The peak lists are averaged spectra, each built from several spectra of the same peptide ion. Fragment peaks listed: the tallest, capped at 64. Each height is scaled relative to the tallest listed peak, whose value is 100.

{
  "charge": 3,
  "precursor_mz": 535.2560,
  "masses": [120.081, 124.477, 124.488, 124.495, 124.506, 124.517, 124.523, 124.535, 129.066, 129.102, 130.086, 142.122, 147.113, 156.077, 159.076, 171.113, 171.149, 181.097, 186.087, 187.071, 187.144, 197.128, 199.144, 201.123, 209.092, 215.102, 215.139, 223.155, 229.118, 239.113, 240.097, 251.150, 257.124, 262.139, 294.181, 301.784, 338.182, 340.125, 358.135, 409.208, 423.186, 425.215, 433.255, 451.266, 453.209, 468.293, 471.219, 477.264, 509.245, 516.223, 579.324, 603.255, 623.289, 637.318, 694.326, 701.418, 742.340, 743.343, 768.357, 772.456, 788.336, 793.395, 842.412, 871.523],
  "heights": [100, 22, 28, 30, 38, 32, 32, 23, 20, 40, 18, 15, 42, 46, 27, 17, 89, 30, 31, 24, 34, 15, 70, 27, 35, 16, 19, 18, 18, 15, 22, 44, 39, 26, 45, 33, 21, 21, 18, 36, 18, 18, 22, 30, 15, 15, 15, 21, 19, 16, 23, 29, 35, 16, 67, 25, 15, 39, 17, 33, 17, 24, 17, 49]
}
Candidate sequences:
* ENNIFVVNASMQTH - very strong, 99%
Molecular formula: C68H106N20O23S; Theoretical neutral mass: 1602.7460 Da; Share of listed intensity explained: 19%; Cleavages seen: 7 of 13; Order taken from the database: E1-N3, F5-V7, N8-A9, M11-Q12
Fragment ions: [(120.081, "F immonium"), (129.066, "y2++"), (156.077, "y1+"), (239.113, "y2-H2O+"), (257.124, "y2+"), (340.125, "b3-H2O+"), (358.135, "b3+"), (453.209, "b4-H2O+"), (471.219, "b4+"), (516.223, "y4+"), (603.255, "y5+"), (788.336, "y7+")]

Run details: The sample was taken from Escherichia coli. Fragmented by HCD.